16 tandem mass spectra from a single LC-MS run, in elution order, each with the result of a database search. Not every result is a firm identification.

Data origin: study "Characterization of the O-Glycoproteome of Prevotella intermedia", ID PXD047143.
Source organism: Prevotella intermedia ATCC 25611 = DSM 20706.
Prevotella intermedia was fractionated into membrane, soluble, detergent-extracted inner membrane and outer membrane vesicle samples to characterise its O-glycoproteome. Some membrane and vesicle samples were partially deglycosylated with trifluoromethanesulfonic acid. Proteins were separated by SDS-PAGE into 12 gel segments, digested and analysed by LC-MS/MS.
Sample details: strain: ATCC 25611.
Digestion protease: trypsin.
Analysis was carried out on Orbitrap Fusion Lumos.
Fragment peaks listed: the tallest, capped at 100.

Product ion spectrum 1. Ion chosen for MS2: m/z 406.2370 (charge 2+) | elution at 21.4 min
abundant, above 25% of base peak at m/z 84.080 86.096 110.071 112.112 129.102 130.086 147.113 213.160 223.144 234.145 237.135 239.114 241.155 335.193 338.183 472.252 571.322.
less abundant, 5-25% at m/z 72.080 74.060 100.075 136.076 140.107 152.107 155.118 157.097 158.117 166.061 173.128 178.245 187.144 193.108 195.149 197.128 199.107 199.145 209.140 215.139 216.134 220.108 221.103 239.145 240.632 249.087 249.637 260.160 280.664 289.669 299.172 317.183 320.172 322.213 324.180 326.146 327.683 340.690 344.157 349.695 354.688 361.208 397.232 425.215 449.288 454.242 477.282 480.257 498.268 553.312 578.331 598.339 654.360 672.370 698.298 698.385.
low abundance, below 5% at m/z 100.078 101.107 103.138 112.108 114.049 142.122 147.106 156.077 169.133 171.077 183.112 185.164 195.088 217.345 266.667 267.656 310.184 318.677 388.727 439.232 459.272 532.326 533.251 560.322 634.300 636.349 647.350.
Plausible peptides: {"(+26)-LTVHTSK": "85%"}
Assigned peaks: immonium V = 72.080, immonium T = 74.060, immonium K-NH3 = 84.080, immonium L/I = 86.096, immonium K = 101.107, immonium H = 110.071, a1 = 112.112, y1-H2O = 129.102, y1-NH3 = 130.086, b1 = 140.107, y1 = 147.113, int VH-CO = 209.140, a2 = 213.160, y2-H2O = 216.134, int HT-H2O = 221.103, b2-H2O = 223.144, y2 = 234.145, int VH = 237.135, int HT = 239.114, b4++ = 239.145, b2 = 241.155, b5-H2O++ = 280.664, b5++ = 289.669, y3-H2O = 317.183, int TVH-H2O = 320.172, b3-H2O = 322.213, b6-H2O++ = 324.180, int HTS = 326.146, y6-H2O++ = 327.683, y3 = 335.193, int TVH = 338.183, prec-H2O++ = 397.232, int VHTS = 425.215, int TVHT = 439.232, a4 = 449.288, y4-H2O = 454.242, b4-H2O = 459.272, y4 = 472.252, b4 = 477.282, y5-H2O = 553.312, b5-H2O = 560.322, y5 = 571.322, b5 = 578.331, b6-H2O = 647.350, y6-H2O = 654.360, y6 = 672.370

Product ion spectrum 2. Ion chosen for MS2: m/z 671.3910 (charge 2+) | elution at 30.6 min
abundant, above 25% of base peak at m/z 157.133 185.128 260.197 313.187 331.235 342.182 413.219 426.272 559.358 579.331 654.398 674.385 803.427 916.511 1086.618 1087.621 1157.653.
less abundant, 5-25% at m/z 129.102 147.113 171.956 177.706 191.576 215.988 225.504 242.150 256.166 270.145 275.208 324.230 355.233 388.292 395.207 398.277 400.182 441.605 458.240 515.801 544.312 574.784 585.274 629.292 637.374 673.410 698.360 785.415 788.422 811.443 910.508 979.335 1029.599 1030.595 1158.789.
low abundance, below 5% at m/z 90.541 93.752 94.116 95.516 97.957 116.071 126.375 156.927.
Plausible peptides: {"AIAGILEN(deam)GNLKK": "99%"}
Assigned peaks: y1-H2O = 129.102, y1 = 147.113, a2 = 157.133, b2 = 185.128, int IAG = 242.150, b3 = 256.166, y2 = 275.208, b4 = 313.187, int IAGI = 355.233, y3 = 388.292, a5 = 398.277, int N(deam)GNL = 400.182, b5 = 426.272, y5 = 559.358, y11++ = 579.331, y6 = 674.385, y7-H2O = 785.415, y7 = 803.427, y8 = 916.511, y9 = 1029.599, y9 13C = 1030.595, y10 = 1086.618, y10 13C = 1087.621, y11 = 1157.653

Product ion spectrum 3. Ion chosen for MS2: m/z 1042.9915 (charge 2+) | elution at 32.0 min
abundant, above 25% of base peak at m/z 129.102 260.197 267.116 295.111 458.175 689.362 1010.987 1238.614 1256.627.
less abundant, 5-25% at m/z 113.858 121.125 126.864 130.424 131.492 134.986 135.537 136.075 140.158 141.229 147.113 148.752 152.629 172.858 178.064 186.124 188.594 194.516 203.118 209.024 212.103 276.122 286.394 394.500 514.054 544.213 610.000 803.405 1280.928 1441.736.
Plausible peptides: {"M(ox)FYGEGKPQLDNPNW(diox)LK": "85%"}
Assigned peaks: y1-H2O = 129.102, immonium Y = 136.075, y1 = 147.113, int GK = 186.124, int NP = 212.103, y2 = 260.197, a2 = 267.116, b2 = 295.111, b3 = 458.175, int NPNW(diox) = 544.213, y5 = 689.362, y6 = 803.405, prec-CH4SO++ = 1010.987, y10-H2O = 1238.614, y10 = 1256.627, y12 = 1441.736

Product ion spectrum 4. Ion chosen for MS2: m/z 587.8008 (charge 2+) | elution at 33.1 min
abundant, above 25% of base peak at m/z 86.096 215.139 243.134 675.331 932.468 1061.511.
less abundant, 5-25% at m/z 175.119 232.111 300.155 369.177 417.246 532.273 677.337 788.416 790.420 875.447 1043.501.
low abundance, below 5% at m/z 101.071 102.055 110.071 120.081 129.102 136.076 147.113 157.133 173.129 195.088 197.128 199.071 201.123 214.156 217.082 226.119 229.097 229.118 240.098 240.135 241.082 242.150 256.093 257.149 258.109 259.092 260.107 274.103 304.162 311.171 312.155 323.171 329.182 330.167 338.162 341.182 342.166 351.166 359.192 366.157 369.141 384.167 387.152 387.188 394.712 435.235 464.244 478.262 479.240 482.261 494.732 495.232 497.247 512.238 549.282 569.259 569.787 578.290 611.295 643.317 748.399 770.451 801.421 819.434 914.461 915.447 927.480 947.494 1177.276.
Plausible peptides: no confident match

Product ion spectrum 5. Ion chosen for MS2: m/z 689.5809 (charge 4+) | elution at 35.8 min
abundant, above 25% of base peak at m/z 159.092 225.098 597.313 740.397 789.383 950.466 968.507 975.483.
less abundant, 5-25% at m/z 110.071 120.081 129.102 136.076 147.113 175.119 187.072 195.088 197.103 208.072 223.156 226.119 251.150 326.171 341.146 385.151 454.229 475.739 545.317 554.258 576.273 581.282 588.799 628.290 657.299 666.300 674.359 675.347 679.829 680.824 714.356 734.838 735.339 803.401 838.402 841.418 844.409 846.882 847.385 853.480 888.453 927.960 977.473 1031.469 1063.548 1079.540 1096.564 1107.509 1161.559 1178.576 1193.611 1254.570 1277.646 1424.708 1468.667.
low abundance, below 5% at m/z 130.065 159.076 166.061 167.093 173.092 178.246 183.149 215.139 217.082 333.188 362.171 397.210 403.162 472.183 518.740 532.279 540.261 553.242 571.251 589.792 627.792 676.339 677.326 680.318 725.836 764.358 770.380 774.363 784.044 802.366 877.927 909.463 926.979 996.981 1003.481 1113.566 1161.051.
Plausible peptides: no reliable match

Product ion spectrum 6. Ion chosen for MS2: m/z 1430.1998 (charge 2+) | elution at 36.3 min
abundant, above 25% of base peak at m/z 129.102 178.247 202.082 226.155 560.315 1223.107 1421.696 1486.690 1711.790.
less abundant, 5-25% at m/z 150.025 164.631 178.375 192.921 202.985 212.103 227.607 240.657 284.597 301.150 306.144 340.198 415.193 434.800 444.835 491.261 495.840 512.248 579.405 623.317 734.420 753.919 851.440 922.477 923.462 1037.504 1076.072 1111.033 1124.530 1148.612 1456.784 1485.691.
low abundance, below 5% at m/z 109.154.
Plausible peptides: {"SNVNPKPNPSLPEPTYSNTFN(deam)GTGGIR": "80%", "SNVNPKPNPSLPEPTYSN(deam)TFNGTGGIR": "10%"}
Localization is not certain.
Assigned peaks for the leading candidate: b2 = 202.082, int NP = 212.103, int PK = 226.155, b3 = 301.150, int NPK = 340.198, b4 = 415.193, b5 = 512.248, y6 = 560.315, b6-NH3 = 623.317, b8 = 851.440, y9 = 923.462, y10 = 1037.504, y11 = 1124.530, b11 = 1148.612, y23++ = 1223.107, prec-NH3++ = 1421.696, y14 = 1485.691, y14 13C = 1486.690, y16 = 1711.790

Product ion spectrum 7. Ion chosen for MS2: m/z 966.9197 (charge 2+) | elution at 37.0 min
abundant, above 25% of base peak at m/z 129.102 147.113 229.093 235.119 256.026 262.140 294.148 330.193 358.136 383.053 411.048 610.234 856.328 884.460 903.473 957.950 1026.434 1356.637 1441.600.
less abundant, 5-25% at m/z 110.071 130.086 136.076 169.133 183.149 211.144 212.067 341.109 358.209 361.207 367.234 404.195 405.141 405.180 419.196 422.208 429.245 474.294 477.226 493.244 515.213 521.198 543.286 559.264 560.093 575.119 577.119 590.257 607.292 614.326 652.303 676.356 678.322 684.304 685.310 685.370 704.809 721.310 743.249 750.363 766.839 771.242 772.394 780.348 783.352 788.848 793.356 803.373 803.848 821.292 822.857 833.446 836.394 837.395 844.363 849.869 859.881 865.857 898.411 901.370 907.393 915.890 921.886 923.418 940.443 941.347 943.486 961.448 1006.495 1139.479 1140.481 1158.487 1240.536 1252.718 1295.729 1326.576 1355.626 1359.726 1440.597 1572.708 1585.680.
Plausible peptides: {"NNEYPVITISAANAQM(ox)K + an iron(III) ion in place of three protons (+52.911 Da) (site open)": "90%"}
Assigned peaks: y1-H2O = 129.102, y1-NH3 = 130.086, immonium Y = 136.076, y1 = 147.113, b2-NH3 = 212.067, b2 = 229.093, y2 = 294.148, y3-CH4SO = 358.209, a3 = 383.053, y3-H2O = 404.195, y3-NH3 = 405.180, b3 = 411.048, y3 = 422.208, y4-CH4SO = 429.245, y4 = 493.244, y5-CH4SO = 543.286, y5-NH3 = 590.257, y5 = 607.292, y6-CH4SO = 614.326, y6 = 678.322, y8-CH4SO = 772.394, y8 = 836.394, y8 13C = 837.395, y15-NH3++ = 844.363, y13-CH4SO = 1295.729, y13 = 1359.726, b13 = 1440.597

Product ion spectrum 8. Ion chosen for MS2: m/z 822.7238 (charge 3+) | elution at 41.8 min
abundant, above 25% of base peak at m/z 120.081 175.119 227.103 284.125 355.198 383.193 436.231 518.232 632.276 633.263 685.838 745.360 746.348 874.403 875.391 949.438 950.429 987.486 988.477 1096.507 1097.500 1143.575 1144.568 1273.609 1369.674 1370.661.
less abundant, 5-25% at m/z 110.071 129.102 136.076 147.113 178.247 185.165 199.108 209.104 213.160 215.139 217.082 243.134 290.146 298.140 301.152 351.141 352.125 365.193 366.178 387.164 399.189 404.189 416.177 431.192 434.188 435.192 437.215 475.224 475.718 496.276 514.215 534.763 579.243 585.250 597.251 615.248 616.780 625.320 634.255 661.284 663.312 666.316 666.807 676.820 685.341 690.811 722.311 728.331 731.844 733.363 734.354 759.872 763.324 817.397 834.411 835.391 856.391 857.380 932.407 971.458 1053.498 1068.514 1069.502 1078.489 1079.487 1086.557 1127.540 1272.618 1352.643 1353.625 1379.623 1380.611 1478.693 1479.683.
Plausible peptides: {"LN(deam)HAPEATDFPEGVIELNNNDR": "85%"}
Assigned peaks: immonium H = 110.071, immonium F = 120.081, y1 = 175.119, int VI-CO = 185.165, int PE-CO = 199.108, int HA = 209.104, int VI = 213.160, int IE-CO = 215.139, int TD = 217.082, int PE = 227.103, int IE = 243.134, int PEG = 284.125, y2 = 290.146, int APE = 298.140, b3 = 366.178, int PEGV = 383.193, y3-NH3 = 387.164, int PEAT = 399.189, y3 = 404.189, int FPEG = 431.192, int ATDF = 435.192, b4 = 437.215, b9++ = 475.718, int PEGVI = 496.276, int PEATD = 514.215, y4 = 518.232, y5-NH3 = 615.248, int PEGVIE = 625.320, y5 = 632.276, int PEATDF = 661.284, b6 = 663.312, y12-NH3++ = 676.820, y12++ = 685.341, b13++ = 690.811, y6-NH3 = 728.331, b7 = 734.354, y6 = 745.360, b8 = 835.391, y7-H2O = 856.391, y7-NH3 = 857.380, y7 = 874.403, b9-H2O = 932.407, b9 = 950.429, y8 = 987.486, a10 = 1069.502, b10-H2O = 1079.487, y9 = 1086.557, b10 = 1097.500, y10 = 1143.575, y11 = 1272.618, y12-NH3 = 1352.643, y12 = 1369.674, b13 = 1380.611, b14 = 1479.683

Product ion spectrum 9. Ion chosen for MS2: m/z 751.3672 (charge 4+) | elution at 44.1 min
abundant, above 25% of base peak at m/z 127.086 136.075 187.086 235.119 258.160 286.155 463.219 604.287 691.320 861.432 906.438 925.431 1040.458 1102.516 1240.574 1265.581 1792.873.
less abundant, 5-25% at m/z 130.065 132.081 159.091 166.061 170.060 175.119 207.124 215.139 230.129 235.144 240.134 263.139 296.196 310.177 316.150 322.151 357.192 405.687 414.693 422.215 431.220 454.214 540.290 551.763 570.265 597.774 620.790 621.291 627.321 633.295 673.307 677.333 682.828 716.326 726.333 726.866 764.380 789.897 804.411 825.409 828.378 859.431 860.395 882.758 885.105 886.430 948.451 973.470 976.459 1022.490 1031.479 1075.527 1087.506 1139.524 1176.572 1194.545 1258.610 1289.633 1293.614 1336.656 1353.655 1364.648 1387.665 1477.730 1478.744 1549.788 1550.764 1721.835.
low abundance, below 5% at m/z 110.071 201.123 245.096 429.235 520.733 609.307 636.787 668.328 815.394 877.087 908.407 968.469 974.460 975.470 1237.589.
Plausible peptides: {"VWAGN(deam)ARPEYLEYVITVDPHSPNM(ox)AR": "85%"}
Assigned peaks: immonium H = 110.071, immonium Y = 136.075, immonium W = 159.091, y1 = 175.119, int TV = 201.123, int PH-CO = 207.124, int IT = 215.139, int PH = 235.119, int YV-CO = 235.144, a2 = 258.160, int YV = 263.139, b2 = 286.155, int TVD = 316.150, int PHS = 322.151, b3 = 357.192, y7-H2O++ = 405.687, y7++ = 414.693, int ITVD = 429.235, y8-CH4SO++ = 431.220, y8-H2O++ = 454.214, y8++ = 463.219, y9++ = 520.733, y5-CH4SO = 540.290, y10++ = 570.265, y5 = 604.287, y11++ = 620.790, y11++ 13C = 621.291, y6-CH4SO = 627.321, y12-H2O++ = 668.328, y6-H2O = 673.307, y12++ = 677.333, y6 = 691.320, y13++ = 726.866, y7-CH4SO = 764.380, b14++ = 825.409, y7 = 828.378, y8-CH4SO = 861.432, y23+++ = 882.758, y24+++ = 906.438, y8-NH3 = 908.407, y8 = 925.431, y25+++ = 968.469, y9-CH4SO = 976.459, y9 = 1040.458, y10-CH4SO = 1075.527, y10 = 1139.524, y11-CH4SO = 1176.572, y11 = 1240.574, y12 = 1353.655, b12 = 1387.665

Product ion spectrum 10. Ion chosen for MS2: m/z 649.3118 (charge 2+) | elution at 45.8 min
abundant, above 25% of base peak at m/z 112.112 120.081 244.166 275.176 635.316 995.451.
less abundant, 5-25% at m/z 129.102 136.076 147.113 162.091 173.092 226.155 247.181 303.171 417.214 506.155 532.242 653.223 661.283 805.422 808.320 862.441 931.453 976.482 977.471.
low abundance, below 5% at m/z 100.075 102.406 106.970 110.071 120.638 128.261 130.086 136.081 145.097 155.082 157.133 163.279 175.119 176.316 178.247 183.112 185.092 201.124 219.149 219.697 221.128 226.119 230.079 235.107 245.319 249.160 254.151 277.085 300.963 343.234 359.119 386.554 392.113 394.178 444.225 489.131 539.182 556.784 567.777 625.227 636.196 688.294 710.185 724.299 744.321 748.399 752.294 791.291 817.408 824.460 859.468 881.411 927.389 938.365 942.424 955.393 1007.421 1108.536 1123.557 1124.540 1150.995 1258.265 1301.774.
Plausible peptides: {"(+26)-YLNDEM(ox)FVPK": "90%"}
Assigned peaks: immonium F = 120.081, y1-H2O = 129.102, y1-NH3 = 130.086, immonium Y = 136.076, y1 = 147.113, a1 = 162.091, y2-H2O = 226.155, int ND = 230.079, y2 = 244.166, a2 = 275.176, int EM(ox) = 277.085, b2 = 303.171, y3 = 343.234, int NDE = 359.119, int DEM(ox) = 392.113, int M(ox)FV = 394.178, b3 = 417.214, int NDEM(ox) = 506.155, b4 = 532.242, int DEM(ox)F = 539.182, b5 = 661.283, b6-CH4SO = 744.321, b6-NH3 = 791.291, b6 = 808.320, y7-CH4SO = 817.408, y7 = 881.411, a7 = 927.389, y8-CH4SO = 931.453, b7-NH3 = 938.365, b7 = 955.393, y8 = 995.451, y9 = 1108.536

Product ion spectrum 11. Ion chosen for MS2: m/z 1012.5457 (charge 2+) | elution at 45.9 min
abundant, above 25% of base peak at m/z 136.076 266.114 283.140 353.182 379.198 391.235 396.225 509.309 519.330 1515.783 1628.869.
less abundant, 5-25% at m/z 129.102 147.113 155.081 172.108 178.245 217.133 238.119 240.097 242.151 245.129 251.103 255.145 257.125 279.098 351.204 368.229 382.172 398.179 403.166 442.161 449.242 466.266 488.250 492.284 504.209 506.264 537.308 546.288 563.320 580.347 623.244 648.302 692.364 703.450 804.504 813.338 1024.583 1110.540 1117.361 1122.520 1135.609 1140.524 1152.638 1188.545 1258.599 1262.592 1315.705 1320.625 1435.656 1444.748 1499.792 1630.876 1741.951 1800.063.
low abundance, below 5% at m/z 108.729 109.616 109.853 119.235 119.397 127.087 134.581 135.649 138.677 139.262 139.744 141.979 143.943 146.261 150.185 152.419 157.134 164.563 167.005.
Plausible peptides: {"(+26)-QQLLAEYQGYTALKPFK": "90%"}
Assigned peaks: a1 = 127.087, y1-H2O = 129.102, immonium Y = 136.076, y1 = 147.113, b1 = 155.081, int PF-CO = 217.133, int QL = 242.151, int PF = 245.129, a2 = 255.145, b2-NH3 = 266.114, b2 = 283.140, a3 = 368.229, b3-NH3 = 379.198, y3 = 391.235, b3 = 396.225, int YTAL = 449.242, b4-NH3 = 492.284, b4 = 509.309, y4 = 519.330, b5-NH3 = 563.320, b5 = 580.347, b6-NH3 = 692.364, y6 = 703.450, y7 = 804.504, y9 = 1024.583, y10-NH3 = 1135.609, y10 = 1152.638, y11 = 1315.705, y12 = 1444.748, y13 = 1515.783, y14 = 1628.869, y15 = 1741.951

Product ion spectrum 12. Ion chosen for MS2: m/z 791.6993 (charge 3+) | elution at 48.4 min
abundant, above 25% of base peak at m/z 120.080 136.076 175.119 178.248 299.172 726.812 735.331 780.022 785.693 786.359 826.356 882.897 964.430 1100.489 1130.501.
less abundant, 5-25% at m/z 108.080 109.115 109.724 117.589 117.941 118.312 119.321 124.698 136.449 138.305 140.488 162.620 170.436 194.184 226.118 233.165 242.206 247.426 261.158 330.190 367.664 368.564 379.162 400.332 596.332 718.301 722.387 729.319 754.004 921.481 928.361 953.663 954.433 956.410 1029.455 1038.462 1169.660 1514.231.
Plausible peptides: {"LGQFYISQANYEQALAAYER with a calcium ion in place of two protons (+37.947 Da) (unlocalised)": "40%"}
Assigned peaks: immonium F = 120.080, immonium Y = 136.076, y1 = 175.119, b3 = 299.172, b6 = 722.387, y19+++ = 754.004, prec-H2O+++ = 785.693, y14++ = 826.356, y15++ = 882.897, y8 = 921.481, y16++ = 964.430, y17-NH3++ = 1029.455, y19++ = 1130.501

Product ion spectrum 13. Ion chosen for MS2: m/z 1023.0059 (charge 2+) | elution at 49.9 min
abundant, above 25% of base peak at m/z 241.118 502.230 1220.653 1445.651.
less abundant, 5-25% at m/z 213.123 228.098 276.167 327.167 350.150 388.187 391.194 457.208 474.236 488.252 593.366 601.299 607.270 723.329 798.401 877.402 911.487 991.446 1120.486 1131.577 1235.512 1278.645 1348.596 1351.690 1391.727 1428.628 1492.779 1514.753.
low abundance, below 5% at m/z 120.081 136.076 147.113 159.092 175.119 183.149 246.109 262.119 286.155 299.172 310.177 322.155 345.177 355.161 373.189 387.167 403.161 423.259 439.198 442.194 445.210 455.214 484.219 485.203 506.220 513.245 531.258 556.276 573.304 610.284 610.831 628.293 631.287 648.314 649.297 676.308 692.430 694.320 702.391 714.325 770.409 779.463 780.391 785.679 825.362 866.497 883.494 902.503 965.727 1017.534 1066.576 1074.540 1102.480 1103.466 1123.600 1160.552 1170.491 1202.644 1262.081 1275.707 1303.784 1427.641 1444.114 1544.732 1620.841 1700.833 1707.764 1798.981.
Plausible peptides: {"TGSVWYMPGGE(me)SSVGLLYK": "90%"}
Assigned peaks: immonium Y = 136.076, y1 = 147.113, immonium W = 159.092, b3-H2O = 228.098, b3 = 246.109, y2 = 310.177, b4-H2O = 327.167, b4 = 345.177, int PGGE(me) = 355.161, int SVW = 373.189, y3 = 423.259, int PGGE(me)S = 442.194, b5-H2O = 513.245, b5 = 531.258, y5 = 593.366, y12++ = 610.831, b6-H2O = 676.308, y6 = 692.430, b6 = 694.320, y7 = 779.463, b7 = 825.362, y8 = 866.497, y10 = 1066.576, y11 = 1123.600, y12-H2O = 1202.644, y12 = 1220.653, y13 = 1351.690, y14 = 1514.753, y15 = 1700.833

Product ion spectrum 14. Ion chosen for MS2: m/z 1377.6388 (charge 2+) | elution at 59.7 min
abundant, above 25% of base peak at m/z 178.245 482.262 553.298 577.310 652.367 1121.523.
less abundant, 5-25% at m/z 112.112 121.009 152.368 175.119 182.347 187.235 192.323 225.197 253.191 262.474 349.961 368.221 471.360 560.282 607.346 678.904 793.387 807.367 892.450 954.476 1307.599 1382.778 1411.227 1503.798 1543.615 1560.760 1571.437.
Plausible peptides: {"(+26)-IIDNAVMNGYC(cam)VAWGGDVSEPGFTR": "90%"}
Assigned peaks: a1 = 112.112, y1 = 175.119, a2 = 225.197, b2 = 253.191, b3 = 368.221, b4 = 482.262, b5 = 553.298, y5-NH3 = 560.282, y5 = 577.310, b6 = 652.367, y7 = 793.387, y8 = 892.450, b9 = 954.476, y11 = 1121.523, y12 = 1307.599

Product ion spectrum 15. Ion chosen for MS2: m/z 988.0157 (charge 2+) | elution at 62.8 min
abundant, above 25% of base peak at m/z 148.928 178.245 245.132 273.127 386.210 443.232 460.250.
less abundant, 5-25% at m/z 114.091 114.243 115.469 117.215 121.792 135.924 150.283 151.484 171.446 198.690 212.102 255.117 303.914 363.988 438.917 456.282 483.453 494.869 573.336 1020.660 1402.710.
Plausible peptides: {"(ac)-VMLGIQGGDVLNYINAQK": "40%"}
Assigned peaks: a1 = 114.091, a2 = 245.132, b2-H2O = 255.117, b2 = 273.127, b3 = 386.210, b4 = 443.232, y4 = 460.250, y5 = 573.336, b13 = 1402.710

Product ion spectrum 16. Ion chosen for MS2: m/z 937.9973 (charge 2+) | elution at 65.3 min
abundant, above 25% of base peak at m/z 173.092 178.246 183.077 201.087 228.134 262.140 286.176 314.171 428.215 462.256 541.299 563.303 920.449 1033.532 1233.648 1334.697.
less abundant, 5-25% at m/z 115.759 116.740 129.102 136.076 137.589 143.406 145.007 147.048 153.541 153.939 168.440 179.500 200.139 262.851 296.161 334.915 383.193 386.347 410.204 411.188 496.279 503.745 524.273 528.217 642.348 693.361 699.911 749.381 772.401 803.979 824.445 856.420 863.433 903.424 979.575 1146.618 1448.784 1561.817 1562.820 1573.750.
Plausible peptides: {"(ac)-SAINITSLLGNWTSLDK": "65%"}
Assigned peaks: y1-H2O = 129.102, a2 = 173.092, b2-H2O = 183.077, int IN-CO = 200.139, b2 = 201.087, int IN = 228.134, y2 = 262.140, a3 = 286.176, b3-H2O = 296.161, b3 = 314.171, b4-H2O = 410.204, b4-NH3 = 411.188, b4 = 428.215, y4 = 462.256, b5-NH3 = 524.273, b5 = 541.299, y5 = 563.303, b6 = 642.348, y6 = 749.381, b8-H2O = 824.445, y7 = 863.433, y8-NH3 = 903.424, y8 = 920.449, y9 = 1033.532, y10 = 1146.618, y11 = 1233.648, y12 = 1334.697, y14 = 1561.817, y14 13C = 1562.820